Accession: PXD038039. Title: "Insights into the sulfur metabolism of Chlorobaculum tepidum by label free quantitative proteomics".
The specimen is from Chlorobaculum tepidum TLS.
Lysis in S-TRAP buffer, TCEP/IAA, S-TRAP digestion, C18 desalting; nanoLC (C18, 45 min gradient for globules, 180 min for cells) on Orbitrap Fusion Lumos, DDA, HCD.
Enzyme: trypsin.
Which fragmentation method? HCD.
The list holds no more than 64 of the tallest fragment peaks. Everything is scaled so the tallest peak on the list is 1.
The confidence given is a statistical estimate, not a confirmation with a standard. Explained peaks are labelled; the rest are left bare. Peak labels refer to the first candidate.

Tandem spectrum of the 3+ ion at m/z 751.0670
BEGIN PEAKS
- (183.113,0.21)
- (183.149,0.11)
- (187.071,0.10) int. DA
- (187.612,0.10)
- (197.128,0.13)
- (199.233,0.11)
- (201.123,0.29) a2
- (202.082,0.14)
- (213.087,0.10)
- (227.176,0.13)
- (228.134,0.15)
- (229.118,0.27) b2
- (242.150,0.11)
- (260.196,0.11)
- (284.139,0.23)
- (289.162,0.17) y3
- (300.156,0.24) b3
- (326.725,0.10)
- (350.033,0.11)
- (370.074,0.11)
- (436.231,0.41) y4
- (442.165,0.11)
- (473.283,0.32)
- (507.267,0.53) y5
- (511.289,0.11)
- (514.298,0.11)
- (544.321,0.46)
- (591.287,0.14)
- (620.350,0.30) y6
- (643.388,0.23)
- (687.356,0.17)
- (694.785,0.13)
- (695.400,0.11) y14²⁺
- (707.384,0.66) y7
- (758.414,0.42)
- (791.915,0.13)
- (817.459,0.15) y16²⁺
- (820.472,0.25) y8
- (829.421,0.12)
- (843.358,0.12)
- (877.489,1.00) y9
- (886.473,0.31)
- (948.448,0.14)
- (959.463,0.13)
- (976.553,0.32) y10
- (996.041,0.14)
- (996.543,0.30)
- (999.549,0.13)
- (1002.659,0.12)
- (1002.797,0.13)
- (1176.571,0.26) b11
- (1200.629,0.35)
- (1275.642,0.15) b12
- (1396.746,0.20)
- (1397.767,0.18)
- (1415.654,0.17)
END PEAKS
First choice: LDAFNGPFKADVVGLSLAFGGR - 0.99
Modifications: none
Mass error: -0.2 ppm
Matched intensity: 43%
Bonds covered: 13 of 21
Precursor neutral mass: 2250.179 Da
Order not shown by the fragments: L1-D2, F4-G6, P7-F8, K9-D11, G20-R22
Further peaks fit a co-eluting peptide: LSADALPWPVSNLQDVAGLAGR (3+), giving 473.283 is y5 | 544.321 is y6 | 643.388 is y7 | 758.414 is y8 | 886.473 is y9 | 1200.629 is y12 | 1396.746 is y14